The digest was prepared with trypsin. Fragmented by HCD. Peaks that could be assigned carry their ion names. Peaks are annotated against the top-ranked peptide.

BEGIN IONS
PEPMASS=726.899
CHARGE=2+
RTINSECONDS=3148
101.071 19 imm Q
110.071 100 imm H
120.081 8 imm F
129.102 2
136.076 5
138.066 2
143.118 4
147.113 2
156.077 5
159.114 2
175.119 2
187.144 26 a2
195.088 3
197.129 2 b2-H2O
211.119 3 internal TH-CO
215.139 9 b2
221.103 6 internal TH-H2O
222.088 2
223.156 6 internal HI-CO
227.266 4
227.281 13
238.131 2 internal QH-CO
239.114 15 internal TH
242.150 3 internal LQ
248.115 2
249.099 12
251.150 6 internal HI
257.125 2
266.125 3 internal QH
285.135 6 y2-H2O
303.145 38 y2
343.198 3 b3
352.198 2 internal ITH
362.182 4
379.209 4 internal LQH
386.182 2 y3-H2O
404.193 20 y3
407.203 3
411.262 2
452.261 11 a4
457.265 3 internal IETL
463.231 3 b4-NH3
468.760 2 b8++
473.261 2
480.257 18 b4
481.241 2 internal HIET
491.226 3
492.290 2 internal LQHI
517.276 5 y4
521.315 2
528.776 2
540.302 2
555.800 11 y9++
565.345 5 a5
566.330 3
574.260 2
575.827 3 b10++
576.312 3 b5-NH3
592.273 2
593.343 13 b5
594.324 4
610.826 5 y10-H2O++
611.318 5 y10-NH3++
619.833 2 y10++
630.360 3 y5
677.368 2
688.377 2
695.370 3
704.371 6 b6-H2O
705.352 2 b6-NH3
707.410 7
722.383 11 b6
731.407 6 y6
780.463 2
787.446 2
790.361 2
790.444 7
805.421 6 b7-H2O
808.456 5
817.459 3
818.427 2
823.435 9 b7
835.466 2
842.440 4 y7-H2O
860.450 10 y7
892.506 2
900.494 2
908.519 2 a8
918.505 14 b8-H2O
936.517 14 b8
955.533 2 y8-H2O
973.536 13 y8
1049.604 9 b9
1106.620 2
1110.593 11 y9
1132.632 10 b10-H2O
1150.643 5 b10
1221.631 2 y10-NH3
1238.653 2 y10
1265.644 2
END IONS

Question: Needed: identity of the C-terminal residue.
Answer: F = phenylalanine.

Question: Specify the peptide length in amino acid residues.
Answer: 12 residues.

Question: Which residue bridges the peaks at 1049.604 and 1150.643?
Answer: Gap 101.039: threonine (T), residue mass 101.048.

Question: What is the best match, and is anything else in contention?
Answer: TLQHIETLITHF
Reliability: 99%

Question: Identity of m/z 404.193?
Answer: m/z 404.193 = y3; the last 3 residues (THF), charge 1+.

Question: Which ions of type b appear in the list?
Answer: b2, b3, b4, b5, b6, b7, b8, b9 and b10.

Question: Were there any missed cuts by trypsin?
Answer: The peptide contains none.

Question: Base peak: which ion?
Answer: The identity of the m/z 110.071 peak is imm H: the immonium ion of histidine.